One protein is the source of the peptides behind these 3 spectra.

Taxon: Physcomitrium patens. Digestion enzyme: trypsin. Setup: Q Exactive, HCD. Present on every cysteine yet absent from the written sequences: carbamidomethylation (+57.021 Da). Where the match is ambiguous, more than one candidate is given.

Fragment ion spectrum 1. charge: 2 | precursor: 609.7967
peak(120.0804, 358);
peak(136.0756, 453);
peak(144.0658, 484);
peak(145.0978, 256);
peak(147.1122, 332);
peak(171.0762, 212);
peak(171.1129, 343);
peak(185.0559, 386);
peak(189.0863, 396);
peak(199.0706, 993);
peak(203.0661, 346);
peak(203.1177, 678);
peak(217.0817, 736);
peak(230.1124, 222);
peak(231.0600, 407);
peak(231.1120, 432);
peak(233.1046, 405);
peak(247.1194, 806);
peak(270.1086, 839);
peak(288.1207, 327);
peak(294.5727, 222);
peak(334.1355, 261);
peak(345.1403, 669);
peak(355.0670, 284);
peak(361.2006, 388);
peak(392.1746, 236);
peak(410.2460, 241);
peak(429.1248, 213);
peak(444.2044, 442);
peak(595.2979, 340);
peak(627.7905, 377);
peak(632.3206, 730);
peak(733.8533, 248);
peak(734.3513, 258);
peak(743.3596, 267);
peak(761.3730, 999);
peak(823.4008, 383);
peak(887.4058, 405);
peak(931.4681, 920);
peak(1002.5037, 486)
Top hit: DTAGIEAEDVAK, 0.99
What each peak is: 761.3730 = y7 | 199.0706 = b2-H2O | 931.4681 = y9 | 270.1086 = b3-H2O | 217.0817 = b2 | 632.3206 = y6 | 345.1403 = b4 | 1002.5037 = y10 | 189.0863 = a2 | 171.1129 = internal-GI | 147.1122 = y1 | 288.1207 = b3 | 743.3596 = y7-H2O | 230.1124 = internal-TAG

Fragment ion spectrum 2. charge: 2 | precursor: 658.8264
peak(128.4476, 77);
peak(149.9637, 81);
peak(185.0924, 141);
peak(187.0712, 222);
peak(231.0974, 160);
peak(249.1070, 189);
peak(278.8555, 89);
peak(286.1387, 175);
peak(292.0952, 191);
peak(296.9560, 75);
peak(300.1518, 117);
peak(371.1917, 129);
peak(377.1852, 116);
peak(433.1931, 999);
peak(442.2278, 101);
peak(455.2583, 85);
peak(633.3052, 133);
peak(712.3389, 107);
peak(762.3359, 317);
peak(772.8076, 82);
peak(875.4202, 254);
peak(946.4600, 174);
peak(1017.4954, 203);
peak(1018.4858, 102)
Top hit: GEIAAIENGEASR, 0.99
What each peak is: 762.3359 = y7 | 875.4202 = y8 | 187.0712 = b2 | 1017.4954 = y10 | 946.4600 = y9 | 371.1917 = b4 | 300.1518 = b3 | 442.2278 = b5

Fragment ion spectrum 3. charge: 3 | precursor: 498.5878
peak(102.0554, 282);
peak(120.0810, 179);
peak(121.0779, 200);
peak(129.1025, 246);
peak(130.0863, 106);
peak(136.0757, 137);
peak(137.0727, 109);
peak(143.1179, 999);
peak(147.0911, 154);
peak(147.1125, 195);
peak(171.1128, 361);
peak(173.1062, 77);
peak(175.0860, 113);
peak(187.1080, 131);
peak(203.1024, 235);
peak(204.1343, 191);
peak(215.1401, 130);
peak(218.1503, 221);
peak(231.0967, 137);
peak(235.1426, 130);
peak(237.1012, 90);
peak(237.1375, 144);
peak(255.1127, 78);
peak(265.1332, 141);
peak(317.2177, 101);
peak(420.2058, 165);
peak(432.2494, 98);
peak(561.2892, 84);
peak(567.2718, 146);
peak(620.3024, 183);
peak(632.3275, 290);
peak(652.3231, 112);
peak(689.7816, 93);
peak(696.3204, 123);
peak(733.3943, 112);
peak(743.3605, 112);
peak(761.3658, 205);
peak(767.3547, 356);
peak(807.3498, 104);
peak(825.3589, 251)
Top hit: FKDTAGIEAEDVAK, 0.99
What each peak is: 632.3275 = y6 | 102.0554 = immonium E | 129.1025 = y1-H2O | 218.1503 = y2 | 761.3658 = y7 | 147.1125 = y1 | 620.3024 = b6 | 120.0810 = immonium F | 743.3605 = y7-H2O | 733.3943 = b7 | 130.0863 = y1-NH3 | 317.2177 = y3 | 432.2494 = y4 | 561.2892 = y5

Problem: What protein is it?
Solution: Glycine cleavage system P protein (LOC112278523, A0A2K1IAR7).

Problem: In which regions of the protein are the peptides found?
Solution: FKDTAGIEAEDVAK (893-906), DTAGIEAEDVAK (895-906), GEIAAIENGEASR (951-963).

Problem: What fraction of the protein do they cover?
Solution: Of the 1038 residues in the protein, the peptides cover 27, or 3%.